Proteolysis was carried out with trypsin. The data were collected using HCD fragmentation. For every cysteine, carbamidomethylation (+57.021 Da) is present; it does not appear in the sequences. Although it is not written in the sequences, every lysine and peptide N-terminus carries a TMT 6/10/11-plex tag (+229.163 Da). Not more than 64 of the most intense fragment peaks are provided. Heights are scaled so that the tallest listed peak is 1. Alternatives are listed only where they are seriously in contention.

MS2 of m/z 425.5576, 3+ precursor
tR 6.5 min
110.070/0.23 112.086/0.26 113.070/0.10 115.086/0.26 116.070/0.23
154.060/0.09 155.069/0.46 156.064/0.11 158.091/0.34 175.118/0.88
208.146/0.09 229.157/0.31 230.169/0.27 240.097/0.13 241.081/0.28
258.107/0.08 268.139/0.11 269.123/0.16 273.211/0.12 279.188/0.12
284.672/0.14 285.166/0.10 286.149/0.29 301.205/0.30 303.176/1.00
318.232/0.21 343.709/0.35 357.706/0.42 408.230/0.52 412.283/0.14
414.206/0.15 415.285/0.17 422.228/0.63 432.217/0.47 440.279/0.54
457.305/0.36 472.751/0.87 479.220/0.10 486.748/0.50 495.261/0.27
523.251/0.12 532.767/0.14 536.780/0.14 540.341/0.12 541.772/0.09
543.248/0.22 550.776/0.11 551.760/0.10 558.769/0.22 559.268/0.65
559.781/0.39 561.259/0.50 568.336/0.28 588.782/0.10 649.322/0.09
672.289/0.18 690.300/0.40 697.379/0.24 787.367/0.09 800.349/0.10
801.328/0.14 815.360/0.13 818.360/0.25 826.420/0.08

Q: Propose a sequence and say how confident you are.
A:
- ARQEEEQR, 0.99

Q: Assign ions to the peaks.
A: imm R-NH3 112.086, y1-NH3 158.091, y1 175.118, b2²⁺ 229.157, tag ion 230.169, int. QE-H2O 240.097, int. QE 258.107, a1 273.211, b3-NH3²⁺ 284.672, y2-H2O 285.166, y2-NH3 286.149, b1 301.205, y2 303.176, b4²⁺ 357.706, y3-H2O 414.206, b5²⁺ 422.228, y3 432.217, b2-NH3 440.279, b2 457.305, y7-NH3²⁺ 479.220, b6²⁺ 486.748, b7-H2O²⁺ 541.772, y4-H2O 543.248, b7²⁺ 550.776, y4 561.259, b3-NH3 568.336, y5-H2O 672.289, y5 690.300, b4-NH3 697.379, y6-H2O 800.349, y6-NH3 801.328, y6 818.360, b5-NH3 826.420